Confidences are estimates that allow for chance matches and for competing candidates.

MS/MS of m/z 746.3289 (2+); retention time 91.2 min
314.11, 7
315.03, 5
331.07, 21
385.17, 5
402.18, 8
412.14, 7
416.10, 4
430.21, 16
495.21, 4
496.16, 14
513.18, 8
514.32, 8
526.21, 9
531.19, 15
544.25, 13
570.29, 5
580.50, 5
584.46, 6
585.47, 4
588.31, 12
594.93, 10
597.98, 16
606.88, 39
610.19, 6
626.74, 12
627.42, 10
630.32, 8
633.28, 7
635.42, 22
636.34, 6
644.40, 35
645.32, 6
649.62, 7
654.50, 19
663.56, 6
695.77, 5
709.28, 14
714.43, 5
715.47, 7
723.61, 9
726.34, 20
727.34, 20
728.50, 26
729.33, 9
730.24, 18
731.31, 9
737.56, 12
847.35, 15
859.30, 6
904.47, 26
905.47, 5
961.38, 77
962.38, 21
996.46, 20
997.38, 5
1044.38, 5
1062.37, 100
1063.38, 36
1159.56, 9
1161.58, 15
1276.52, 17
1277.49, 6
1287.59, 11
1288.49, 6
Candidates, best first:
1. TNDVTGGVN(deam)HYQW | 0.95
Modified residues: deamidation on N9 | Chemical formula: C65H90N18O23 | Theoretical neutral mass: 1490.6426 Da | Residues the ladder does not order: V8-N9
What each peak is:
* 496.16 = y3
* 633.28 = y4
* 847.35 = y6
* 904.47 = y7
* 961.38 = y8
* 1062.37 = y9
* 1161.58 = y10
* 1276.52 = y11
* 695.77 = y12^2
* 331.07 = b3
* 430.21 = b4
* 531.19 = b5
* 588.31 = b6
* 859.30 = b9
* 996.46 = b10
* 1159.56 = b11
* 1287.59 = b12
* 644.40 = b12^2
* 730.24 = y5-H2O
* 1044.38 = y9-H2O
* 314.11 = b3-NH3
* 412.14 = b4-H2O
* 513.18 = b5-H2O
* 570.29 = b6-H2O
* 726.34 = b8-H2O
* 727.34 = b8-NH3
* 402.18 = a4
* 737.56 = prec-H2O^2
* 731.31 = y5-H2O+i
* 905.47 = y7+i
* 962.38 = y8+i
* 997.38 = b10+i
* 1063.38 = y9+i
* 1277.49 = y11+i
* 1288.49 = b12+i

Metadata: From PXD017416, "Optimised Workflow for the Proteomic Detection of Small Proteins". Conditions of this sample: organism: Bacillus subtilis; strain: 168 trp+; material: cells; extract: Arg-C digest; method: LTQ Orbitrap Elite, CID. Fragmented using CID. Fragments were measured at unit resolution, so match them within 0.5 m/z.